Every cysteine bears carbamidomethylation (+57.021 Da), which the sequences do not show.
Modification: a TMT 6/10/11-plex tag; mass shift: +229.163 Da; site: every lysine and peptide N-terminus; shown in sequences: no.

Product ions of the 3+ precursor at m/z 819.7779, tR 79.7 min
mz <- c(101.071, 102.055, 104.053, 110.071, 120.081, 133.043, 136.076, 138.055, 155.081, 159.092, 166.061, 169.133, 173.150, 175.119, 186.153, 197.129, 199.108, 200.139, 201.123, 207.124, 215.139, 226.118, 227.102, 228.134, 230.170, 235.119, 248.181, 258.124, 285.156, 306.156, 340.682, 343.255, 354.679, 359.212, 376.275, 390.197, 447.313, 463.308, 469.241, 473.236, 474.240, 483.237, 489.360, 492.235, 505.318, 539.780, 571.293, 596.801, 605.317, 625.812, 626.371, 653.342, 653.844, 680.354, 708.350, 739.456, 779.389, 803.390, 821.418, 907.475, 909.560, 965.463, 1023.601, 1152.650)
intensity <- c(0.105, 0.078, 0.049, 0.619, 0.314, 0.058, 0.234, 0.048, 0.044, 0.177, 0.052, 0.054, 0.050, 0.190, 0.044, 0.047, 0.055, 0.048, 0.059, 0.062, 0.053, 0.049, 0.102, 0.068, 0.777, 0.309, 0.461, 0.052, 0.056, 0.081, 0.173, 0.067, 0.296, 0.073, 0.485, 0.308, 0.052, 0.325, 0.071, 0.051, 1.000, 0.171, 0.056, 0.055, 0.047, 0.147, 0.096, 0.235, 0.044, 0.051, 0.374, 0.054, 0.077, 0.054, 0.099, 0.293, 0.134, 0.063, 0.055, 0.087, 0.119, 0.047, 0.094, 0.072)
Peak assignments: 376.275 is y1 +K, 463.308 is y2 +S, 626.371 is y3 +Y, 739.456 is y4 +I, 909.560 is y6 +GI, 1023.601 is y7 +N, 1152.650 is y8 +E, 359.212 is b1 +E, 474.240 is b2 +D, 571.293 is b3 +P, 708.350 is b4 +H, 354.679 is b4 2+, 779.389 is b5 +A, 390.197 is b5 2+, 965.463 is b6 +W, 483.237 is b6 2+, 539.780 is b7 2+ +L, 596.801 is b8 2+ +N, 653.342 is b9 2+ +L, 803.390 is b12 2+ +ENG, 907.475 is b14-H2O 2+, 680.354 is a4, 200.139 is internal LN-CO, 207.124 is internal PH-CO, 228.134 is internal LN, 235.119 is internal PH, 258.124 is internal AW, 285.156 is internal NGI, 306.156 is internal PHA, 492.235 is internal PHAW, 605.317 is internal PHAWL, 102.055 is imm E, 110.071 is imm H, 136.076 is imm Y, 159.092 is imm W, 230.170 is whole tag, 653.844 is b9 2+ isotope
Rank 1: EDPHAWLNLENGIIYSK
ID confidence: 99%
Error: +0.5 ppm | Explained intensity: 75% | Bond coverage: 16 of 16

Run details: Digestion was done with trypsin. Run on Q Exactive, fragmented with HCD.